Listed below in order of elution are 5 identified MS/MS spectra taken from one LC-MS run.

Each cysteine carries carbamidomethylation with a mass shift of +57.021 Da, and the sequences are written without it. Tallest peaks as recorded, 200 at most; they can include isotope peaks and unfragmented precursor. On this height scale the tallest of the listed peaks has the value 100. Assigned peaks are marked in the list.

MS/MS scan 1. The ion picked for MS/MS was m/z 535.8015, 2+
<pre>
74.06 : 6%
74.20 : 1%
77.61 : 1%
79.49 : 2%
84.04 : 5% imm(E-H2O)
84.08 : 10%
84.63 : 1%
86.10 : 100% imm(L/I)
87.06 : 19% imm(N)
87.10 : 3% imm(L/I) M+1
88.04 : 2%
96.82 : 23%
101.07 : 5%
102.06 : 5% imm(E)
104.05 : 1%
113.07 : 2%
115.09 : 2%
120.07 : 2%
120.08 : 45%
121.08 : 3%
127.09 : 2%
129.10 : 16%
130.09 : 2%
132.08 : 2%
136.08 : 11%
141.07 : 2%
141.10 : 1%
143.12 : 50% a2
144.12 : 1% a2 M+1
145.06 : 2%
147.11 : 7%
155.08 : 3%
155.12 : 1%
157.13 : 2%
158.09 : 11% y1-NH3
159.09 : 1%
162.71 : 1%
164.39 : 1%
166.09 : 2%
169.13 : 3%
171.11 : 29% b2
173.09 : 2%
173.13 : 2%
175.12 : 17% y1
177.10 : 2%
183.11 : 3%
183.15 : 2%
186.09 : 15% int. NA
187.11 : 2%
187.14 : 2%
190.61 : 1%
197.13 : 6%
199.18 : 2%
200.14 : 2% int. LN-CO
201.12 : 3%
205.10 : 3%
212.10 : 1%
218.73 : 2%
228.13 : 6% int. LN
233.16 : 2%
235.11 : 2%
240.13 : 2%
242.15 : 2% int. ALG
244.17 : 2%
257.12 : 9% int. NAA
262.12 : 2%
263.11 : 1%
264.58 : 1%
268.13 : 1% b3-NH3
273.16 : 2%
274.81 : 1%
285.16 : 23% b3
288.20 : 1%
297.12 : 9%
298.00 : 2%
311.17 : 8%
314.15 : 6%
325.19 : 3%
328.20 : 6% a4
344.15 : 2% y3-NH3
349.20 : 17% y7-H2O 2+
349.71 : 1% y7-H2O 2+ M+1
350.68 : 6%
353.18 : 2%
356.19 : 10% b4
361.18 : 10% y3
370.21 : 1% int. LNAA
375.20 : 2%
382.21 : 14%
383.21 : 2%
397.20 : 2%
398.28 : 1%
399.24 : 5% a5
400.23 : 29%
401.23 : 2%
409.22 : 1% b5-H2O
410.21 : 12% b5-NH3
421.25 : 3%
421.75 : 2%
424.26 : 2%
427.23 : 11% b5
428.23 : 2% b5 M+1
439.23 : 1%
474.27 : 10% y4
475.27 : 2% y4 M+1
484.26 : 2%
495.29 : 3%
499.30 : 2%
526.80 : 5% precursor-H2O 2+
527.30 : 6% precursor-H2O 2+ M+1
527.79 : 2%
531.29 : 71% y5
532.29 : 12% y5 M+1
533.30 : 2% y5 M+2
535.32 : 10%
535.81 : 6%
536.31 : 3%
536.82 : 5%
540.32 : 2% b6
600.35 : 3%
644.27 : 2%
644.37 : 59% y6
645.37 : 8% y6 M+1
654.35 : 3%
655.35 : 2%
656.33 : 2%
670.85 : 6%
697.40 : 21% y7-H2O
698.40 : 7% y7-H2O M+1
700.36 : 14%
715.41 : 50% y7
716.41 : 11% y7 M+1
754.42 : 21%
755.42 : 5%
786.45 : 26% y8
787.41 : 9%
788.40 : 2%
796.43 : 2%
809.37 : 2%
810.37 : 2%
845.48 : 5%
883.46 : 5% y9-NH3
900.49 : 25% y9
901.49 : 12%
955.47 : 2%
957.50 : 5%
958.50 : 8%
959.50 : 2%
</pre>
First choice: GLNAALGLGER, 99%
Calculated monoisotopic mass: 1069.5880 Da | Precursor mass error: +0.4 ppm | Order not shown by the fragments: G1-L2, G9-E10
Probable co-eluting peptide: LGFGPTVPGAR (2+, m/z 536.30): 375.20 [b4]; 400.23 [y4]; 499.30 [y5]; 600.35 [y6]; 754.42 [y8]; 901.49 [y9]

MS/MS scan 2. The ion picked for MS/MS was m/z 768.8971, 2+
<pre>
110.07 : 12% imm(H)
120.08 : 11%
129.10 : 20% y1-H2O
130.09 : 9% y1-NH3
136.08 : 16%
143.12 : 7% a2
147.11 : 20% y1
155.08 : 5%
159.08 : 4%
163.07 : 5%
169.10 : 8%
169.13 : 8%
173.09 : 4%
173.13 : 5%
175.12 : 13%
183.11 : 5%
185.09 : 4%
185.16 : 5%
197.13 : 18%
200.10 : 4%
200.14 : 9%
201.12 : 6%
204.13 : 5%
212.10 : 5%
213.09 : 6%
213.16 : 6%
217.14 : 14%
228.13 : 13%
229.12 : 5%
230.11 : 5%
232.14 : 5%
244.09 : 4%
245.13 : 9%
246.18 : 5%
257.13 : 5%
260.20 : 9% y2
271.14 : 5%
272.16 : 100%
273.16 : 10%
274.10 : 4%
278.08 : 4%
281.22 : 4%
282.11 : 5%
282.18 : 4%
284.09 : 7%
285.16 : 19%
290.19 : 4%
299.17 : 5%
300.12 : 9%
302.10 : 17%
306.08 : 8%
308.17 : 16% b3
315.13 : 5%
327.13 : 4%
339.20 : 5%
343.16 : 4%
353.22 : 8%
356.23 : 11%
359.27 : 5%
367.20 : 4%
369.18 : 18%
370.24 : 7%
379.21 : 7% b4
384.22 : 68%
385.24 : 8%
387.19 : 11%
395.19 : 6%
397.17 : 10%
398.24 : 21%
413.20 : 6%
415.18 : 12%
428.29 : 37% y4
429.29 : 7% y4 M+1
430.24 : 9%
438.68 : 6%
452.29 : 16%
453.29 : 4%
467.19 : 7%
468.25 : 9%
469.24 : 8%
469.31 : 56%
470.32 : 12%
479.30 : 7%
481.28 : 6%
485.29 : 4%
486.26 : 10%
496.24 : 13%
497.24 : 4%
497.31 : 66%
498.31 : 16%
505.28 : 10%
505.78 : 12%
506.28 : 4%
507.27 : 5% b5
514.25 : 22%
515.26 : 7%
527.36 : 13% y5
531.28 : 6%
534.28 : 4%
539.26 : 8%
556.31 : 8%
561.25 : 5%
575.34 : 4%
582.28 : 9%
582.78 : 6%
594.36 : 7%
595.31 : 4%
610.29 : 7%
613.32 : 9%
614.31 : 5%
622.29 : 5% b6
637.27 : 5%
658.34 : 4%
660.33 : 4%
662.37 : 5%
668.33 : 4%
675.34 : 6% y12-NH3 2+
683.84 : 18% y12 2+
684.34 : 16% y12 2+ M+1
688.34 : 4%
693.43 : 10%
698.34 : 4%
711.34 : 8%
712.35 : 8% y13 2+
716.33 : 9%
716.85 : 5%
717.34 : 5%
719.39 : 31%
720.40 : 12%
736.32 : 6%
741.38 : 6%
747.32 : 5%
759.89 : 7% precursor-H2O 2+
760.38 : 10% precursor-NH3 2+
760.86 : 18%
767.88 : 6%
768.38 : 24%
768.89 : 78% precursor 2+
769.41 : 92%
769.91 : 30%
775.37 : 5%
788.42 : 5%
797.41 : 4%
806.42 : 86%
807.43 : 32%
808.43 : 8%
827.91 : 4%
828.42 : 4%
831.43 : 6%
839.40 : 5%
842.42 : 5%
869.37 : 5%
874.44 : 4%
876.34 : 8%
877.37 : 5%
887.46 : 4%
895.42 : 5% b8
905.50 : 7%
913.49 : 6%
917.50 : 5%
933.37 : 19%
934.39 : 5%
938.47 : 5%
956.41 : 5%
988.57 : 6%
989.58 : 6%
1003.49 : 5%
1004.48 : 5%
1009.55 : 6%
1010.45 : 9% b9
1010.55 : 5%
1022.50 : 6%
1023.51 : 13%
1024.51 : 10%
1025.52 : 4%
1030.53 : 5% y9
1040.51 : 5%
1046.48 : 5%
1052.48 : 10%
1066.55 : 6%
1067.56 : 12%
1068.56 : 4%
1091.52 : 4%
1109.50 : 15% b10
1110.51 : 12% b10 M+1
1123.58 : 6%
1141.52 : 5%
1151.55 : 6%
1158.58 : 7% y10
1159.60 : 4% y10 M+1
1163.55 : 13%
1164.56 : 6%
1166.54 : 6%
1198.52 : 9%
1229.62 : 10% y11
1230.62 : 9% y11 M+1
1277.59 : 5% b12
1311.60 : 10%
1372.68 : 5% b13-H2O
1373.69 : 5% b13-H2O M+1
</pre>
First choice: LGHAQDCLDVPALK, 99%
Calculated monoisotopic mass: 1535.7766 Da | Precursor mass error: +2.0 ppm | Order not shown by the fragments: C7-L8, P11-A12

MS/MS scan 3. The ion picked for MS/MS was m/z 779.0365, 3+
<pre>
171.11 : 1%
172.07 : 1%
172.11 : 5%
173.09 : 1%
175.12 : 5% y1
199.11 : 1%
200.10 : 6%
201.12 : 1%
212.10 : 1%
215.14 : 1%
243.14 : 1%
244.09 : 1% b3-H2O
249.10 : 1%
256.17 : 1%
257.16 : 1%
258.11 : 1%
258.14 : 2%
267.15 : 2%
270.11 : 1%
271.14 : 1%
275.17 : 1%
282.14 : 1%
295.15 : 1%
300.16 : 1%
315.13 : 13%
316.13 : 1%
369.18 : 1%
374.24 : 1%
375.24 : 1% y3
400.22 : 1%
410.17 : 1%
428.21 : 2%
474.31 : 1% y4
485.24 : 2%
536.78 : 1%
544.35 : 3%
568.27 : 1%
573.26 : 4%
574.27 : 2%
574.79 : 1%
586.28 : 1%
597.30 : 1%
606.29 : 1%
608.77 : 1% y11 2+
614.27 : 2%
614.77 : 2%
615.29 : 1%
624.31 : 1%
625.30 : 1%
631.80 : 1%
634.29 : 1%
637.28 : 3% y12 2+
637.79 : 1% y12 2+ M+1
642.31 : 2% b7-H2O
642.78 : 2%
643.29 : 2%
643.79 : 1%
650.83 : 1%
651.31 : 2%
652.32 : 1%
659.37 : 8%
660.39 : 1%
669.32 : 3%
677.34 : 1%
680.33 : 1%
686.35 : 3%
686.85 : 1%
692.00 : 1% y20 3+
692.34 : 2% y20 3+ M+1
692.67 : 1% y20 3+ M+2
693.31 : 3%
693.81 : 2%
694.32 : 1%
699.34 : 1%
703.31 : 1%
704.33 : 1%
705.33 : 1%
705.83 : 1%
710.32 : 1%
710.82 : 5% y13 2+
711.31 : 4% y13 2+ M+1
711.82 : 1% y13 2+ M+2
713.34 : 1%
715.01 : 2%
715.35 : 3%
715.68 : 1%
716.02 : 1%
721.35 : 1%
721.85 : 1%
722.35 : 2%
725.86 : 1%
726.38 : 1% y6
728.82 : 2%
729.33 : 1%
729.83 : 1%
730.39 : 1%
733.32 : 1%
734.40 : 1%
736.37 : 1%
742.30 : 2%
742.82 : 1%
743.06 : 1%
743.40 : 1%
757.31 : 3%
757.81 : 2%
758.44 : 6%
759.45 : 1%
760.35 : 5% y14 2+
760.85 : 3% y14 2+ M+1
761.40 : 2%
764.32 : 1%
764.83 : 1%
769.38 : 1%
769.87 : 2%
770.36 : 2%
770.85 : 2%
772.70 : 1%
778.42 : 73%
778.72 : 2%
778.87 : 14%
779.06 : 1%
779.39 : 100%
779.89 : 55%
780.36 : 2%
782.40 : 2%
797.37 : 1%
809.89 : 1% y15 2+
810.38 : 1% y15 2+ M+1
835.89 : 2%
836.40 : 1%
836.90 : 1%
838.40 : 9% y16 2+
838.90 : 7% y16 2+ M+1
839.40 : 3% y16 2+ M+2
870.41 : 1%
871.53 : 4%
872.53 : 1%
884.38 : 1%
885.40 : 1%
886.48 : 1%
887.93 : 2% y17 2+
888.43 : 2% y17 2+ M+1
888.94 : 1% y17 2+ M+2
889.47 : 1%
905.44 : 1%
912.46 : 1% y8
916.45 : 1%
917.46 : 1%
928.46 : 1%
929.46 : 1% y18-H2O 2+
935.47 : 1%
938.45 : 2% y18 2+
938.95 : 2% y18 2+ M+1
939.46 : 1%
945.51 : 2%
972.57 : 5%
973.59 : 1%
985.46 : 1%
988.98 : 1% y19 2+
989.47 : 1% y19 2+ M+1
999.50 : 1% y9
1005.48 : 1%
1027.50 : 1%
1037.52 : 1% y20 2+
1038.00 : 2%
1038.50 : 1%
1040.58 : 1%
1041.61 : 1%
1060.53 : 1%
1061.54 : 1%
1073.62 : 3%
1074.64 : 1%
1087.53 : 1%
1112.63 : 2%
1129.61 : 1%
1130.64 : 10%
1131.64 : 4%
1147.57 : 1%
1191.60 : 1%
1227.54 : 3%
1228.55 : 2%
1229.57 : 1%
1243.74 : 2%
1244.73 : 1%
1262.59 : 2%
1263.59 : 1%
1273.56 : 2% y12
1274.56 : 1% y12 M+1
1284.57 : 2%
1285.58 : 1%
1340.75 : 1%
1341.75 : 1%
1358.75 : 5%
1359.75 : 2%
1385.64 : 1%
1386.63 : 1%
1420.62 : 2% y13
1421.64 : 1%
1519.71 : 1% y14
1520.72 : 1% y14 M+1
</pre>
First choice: SSSPTTVGVVFGGCSGEHDVSIR, 99%
Calculated monoisotopic mass: 2334.0910 Da | Precursor mass error: -1.4 ppm | Order not shown by the fragments: G13-C14, G16-E17, H18-D19, S21-I22

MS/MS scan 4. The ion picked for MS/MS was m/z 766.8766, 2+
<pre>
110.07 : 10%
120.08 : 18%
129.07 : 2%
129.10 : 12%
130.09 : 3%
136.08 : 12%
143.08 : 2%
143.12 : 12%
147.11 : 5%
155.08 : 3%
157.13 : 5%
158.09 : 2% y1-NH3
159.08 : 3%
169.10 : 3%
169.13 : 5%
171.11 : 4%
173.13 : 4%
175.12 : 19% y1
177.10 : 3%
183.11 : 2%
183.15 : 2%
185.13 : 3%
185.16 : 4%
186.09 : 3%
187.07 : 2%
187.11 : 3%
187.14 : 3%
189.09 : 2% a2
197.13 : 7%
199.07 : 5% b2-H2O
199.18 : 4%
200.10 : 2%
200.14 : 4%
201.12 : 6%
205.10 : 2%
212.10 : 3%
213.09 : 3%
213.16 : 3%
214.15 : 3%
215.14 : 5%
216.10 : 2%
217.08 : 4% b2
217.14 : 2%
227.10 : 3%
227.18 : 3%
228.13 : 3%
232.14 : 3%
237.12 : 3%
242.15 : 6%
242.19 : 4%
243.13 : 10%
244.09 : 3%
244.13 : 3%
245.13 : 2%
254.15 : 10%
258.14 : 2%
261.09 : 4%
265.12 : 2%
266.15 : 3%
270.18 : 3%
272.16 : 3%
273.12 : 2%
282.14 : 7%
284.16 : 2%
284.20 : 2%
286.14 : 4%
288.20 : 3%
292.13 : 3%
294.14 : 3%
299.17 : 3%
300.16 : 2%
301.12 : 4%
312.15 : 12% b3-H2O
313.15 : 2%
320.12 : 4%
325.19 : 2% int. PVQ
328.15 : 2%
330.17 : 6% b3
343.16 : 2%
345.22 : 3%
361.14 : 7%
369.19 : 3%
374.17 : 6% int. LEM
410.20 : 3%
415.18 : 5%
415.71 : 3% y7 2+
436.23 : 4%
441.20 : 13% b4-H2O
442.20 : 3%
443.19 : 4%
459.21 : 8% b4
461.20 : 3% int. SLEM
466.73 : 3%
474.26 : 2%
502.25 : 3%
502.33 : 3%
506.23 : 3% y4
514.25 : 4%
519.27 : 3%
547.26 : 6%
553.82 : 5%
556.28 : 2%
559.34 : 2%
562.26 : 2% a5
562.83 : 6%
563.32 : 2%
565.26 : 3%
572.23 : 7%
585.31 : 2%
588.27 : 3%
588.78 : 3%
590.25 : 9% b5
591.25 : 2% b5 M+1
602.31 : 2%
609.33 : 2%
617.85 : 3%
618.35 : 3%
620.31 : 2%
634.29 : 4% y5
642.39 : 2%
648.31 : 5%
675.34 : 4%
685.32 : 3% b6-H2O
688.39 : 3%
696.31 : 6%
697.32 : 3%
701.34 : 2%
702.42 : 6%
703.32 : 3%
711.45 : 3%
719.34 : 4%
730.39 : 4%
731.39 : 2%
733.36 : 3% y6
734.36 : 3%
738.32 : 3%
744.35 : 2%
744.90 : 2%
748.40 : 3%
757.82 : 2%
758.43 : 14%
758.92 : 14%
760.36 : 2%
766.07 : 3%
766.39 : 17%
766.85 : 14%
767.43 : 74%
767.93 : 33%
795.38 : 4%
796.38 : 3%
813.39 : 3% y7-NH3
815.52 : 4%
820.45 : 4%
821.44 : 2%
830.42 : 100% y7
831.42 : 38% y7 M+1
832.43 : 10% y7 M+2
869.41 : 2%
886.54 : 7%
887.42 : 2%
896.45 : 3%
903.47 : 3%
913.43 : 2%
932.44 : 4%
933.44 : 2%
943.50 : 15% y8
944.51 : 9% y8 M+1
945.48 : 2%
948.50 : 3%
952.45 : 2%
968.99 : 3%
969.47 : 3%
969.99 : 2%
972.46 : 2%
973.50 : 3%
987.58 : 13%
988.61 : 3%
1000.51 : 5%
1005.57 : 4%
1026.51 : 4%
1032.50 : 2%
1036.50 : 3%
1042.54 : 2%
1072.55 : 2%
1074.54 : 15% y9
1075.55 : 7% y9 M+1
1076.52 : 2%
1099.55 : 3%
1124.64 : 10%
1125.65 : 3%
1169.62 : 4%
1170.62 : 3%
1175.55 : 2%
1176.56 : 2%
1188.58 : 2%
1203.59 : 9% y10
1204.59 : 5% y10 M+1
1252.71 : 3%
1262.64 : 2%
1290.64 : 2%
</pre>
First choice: ESLEMIPVQMAER, 99%
Calculated monoisotopic mass: 1531.7375 Da | Precursor mass error: +0.8 ppm | Order not shown by the fragments: E1-S2, M10-E12

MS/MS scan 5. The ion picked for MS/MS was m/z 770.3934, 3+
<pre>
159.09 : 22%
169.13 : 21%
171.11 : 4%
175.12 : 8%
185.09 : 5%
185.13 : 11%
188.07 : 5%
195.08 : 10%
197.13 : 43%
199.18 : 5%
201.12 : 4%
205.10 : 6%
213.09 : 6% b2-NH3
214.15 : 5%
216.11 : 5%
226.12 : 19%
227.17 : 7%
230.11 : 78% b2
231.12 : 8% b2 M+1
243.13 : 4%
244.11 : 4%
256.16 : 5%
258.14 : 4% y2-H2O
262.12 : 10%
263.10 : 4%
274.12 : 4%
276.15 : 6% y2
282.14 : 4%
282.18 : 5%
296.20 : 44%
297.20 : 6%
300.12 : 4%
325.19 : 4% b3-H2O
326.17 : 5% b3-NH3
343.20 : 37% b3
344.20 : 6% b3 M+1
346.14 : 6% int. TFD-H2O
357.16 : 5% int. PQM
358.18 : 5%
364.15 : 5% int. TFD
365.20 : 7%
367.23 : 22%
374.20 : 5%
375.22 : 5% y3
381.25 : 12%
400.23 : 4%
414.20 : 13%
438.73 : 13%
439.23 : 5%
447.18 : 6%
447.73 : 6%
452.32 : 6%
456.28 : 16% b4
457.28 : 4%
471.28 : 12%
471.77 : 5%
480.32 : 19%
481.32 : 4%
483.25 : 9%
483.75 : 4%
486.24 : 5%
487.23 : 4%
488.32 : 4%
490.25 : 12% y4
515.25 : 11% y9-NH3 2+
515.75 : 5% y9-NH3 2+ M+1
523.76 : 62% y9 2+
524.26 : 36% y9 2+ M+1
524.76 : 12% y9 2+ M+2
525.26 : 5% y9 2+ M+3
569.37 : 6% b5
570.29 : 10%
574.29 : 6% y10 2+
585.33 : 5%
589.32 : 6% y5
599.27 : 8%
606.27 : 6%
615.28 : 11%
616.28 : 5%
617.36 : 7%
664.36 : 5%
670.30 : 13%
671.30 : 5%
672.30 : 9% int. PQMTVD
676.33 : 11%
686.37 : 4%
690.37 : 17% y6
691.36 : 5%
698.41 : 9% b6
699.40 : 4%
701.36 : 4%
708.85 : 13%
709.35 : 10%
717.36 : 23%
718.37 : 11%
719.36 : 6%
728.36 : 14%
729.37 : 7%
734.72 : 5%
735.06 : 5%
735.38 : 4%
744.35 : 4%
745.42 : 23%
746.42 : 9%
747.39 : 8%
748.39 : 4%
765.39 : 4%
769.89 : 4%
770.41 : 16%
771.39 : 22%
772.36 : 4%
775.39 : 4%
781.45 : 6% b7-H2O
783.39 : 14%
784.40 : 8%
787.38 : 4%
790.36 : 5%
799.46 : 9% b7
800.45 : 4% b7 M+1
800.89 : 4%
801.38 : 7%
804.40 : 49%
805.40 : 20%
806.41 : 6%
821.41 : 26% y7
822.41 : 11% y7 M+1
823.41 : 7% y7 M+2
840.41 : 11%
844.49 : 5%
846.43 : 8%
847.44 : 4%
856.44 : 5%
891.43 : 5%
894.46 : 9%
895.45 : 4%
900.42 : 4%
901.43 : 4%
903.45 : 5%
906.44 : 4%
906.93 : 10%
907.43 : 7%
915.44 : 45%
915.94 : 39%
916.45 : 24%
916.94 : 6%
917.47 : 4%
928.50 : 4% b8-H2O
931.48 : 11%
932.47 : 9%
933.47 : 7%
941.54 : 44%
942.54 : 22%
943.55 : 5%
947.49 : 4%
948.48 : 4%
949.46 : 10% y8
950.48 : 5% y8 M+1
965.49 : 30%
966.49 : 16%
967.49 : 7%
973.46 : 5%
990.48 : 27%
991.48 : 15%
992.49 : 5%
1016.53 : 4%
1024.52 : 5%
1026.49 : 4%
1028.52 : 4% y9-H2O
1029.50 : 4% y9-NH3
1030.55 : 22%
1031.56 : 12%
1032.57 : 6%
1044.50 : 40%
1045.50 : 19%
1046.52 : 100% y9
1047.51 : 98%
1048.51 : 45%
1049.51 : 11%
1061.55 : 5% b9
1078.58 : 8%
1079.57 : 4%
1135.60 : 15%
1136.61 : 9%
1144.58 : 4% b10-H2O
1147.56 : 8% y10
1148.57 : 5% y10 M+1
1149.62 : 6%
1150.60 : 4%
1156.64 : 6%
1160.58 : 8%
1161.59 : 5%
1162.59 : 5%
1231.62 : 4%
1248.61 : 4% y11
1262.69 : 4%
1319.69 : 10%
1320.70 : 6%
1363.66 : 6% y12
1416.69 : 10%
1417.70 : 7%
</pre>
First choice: TQLILETFDTTPQMTVDVEK, 99%
Calculated monoisotopic mass: 2308.1508 Da | Precursor mass error: +3.3 ppm | Order not shown by the fragments: T1-Q2, E19-K20

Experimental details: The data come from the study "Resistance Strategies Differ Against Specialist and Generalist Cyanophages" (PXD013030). Proteolysis: trypsin. MS/MS on Q Exactive, fragmentation by HCD.